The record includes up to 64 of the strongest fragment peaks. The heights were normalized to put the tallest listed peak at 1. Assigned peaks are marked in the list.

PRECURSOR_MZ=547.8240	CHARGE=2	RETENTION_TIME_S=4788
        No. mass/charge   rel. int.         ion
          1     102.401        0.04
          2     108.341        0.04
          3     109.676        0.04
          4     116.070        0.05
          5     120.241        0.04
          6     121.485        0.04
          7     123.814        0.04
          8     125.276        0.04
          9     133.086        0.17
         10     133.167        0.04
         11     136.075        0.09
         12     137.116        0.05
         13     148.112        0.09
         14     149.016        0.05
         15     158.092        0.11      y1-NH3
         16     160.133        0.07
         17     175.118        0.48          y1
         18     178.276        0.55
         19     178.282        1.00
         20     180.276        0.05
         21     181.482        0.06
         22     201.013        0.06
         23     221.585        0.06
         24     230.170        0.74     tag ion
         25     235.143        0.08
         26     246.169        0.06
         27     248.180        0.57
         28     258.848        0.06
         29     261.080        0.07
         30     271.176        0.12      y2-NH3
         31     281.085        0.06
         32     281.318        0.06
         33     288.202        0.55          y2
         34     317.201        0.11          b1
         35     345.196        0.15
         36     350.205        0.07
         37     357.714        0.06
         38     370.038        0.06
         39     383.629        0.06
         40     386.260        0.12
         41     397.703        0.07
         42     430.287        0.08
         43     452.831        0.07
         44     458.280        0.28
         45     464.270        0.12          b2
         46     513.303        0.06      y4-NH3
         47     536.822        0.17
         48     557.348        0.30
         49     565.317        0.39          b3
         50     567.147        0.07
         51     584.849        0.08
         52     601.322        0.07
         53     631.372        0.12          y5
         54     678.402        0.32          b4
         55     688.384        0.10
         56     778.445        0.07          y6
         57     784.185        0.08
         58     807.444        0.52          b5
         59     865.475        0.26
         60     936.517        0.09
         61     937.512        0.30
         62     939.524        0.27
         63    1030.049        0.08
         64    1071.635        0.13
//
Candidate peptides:
1. (tmt)-SFTIELR (99%)
Error: -0.0 ppm
Explained intensity: 36%
Bond coverage: 6 of 6
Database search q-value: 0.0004
Source protein: Carboxypeptidase B2 (CPB2, A0A8C0SRM1)
Neutral mass: 1093.633 Da
Specificity: one end was not made by the enzyme
Residues whose order the peaks leave open: none

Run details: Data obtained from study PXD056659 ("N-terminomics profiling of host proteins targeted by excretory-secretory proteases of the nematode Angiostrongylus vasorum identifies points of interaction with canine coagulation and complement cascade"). The study covers Canis lupus familiaris and Angiostrongylus vasorum. The study asks which canine blood proteins are cleaved by excretory/secretory proteins (ESP, containing proteases) of the nematode Angiostrongylus vasorum. Plasma and serum from 5 healthy dogs were incubated with ESP or PBS. N-terminal peptides were enriched by TAILS with TMT10plex labelling, so each run holds all 10 samples of one material, injected in technical triplicate. Sample conditions: material: serum; health: healthy; tmt channels: Angiostrongylus vasorum ESP-treated and PBS control, 5 dogs each; extract: post-polymer N-terminal peptides (TAILS). The digestion used trypsin. Acquisition: HCD on Orbitrap Fusion Lumos.